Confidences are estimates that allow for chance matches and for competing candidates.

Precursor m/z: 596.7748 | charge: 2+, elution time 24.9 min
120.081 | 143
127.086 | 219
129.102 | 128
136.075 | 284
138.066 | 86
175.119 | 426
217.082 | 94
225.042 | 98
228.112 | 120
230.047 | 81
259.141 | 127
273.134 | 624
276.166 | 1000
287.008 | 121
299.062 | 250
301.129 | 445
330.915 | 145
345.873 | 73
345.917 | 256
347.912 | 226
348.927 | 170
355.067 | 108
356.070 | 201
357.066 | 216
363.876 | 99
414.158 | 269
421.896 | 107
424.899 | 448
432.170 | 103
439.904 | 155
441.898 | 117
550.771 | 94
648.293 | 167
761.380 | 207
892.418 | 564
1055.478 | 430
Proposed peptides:
1. HYMIEQDTR (99%)
Mods: none
Molecular formula: C50H77N15O17S
Theoretical neutral mass: 1191.5343 Da
Error: +0.7 ppm
Share of listed intensity explained: 49%
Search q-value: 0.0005
Residues the ladder does not order: E5-D7
Interpreted peaks:
- immonium Y, 136.075
- y1, 175.119
- DT internal, 217.082
- y2-NH3, 259.141
- y2, 276.166
- b2, 301.129
- b3-H2O, 414.158
- b3, 432.170
- y5, 648.293
- y6, 761.380
- y7, 892.418
- y8, 1055.478

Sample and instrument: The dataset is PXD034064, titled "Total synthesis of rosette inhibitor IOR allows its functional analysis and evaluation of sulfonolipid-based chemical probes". Photoaffinity probe (7.5 µM) labelling with UV crosslinking, then click chemistry to biotin-TAMRA. Streptavidin enrichment with on-bead trypsin/Lys-C digestion, or in-gel digestion. Nano-LC on a 50 cm C18 column, DDA on Q Exactive Plus/HF. Cleavage enzyme: trypsin.